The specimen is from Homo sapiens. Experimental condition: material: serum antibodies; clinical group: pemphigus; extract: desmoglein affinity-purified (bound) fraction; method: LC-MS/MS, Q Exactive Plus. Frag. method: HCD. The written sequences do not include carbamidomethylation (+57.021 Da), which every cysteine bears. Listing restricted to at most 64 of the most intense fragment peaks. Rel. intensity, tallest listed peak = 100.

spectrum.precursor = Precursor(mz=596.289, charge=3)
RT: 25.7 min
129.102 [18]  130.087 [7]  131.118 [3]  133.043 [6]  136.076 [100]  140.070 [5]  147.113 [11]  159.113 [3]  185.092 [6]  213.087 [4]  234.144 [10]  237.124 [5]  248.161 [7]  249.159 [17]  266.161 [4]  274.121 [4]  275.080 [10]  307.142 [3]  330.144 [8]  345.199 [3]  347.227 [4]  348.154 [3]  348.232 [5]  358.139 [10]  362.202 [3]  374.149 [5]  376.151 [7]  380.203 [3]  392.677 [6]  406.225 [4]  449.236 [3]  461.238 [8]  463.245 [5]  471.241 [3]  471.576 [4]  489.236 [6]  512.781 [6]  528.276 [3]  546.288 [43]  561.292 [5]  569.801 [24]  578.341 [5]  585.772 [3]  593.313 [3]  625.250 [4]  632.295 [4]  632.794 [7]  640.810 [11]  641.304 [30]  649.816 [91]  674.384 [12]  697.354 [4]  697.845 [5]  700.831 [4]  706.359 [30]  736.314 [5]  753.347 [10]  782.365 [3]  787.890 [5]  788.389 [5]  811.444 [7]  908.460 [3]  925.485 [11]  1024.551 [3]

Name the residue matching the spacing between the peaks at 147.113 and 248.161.
With a residue mass of 101.048, threonine (T) matches the gap of 101.048.

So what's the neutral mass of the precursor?
The neutral mass is 1785.845 Da, from (m/z − 1.00728) × 3.

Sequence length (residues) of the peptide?
It has 15 residues.

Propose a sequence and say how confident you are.
(-17.03)-QTYICNVNHKPSNTK - 99%

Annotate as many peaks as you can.
* 136.076 = imm. Y
* 649.816 = y11^2+
* 546.288 = y5
* 706.359 = y12^2+
* 641.304 = y11-NH3^2+
* 569.801 = y10^2+
* 129.102 = y1-H2O
* 674.384 = y6
* 925.485 = y8
* 640.810 = y11-H2O^2+
* 147.113 = y1
* 275.080 = internal-CN
* 358.139 = b3-H2O
* 461.238 = a4
* 811.444 = y7
* 376.151 = b3
* 248.161 = y2
* 130.087 = y1-NH3
* 133.043 = imm. C(cam)
* 489.236 = b4
* 185.092 = a2
* 512.781 = y9^2+
* 788.389 = y13^2+ isotope
* 561.292 = y10-NH3^2+
* 787.890 = y13^2+
* 697.845 = y12-NH3^2+
* 463.245 = y8^2+
* 374.149 = internal-CNV
* 406.225 = y7^2+
* 274.121 = internal-IC
* 697.354 = y12-H2O^2+
* 213.087 = b2
* 266.161 = internal-HK
* 471.576 = y12^3+ isotope
* 528.276 = y5-H2O
* 348.154 = a3
* 362.202 = y3
* 380.203 = internal-NHK
* 449.236 = y4
* 471.241 = y12^3+
* 908.460 = y8-NH3
* 1024.551 = y9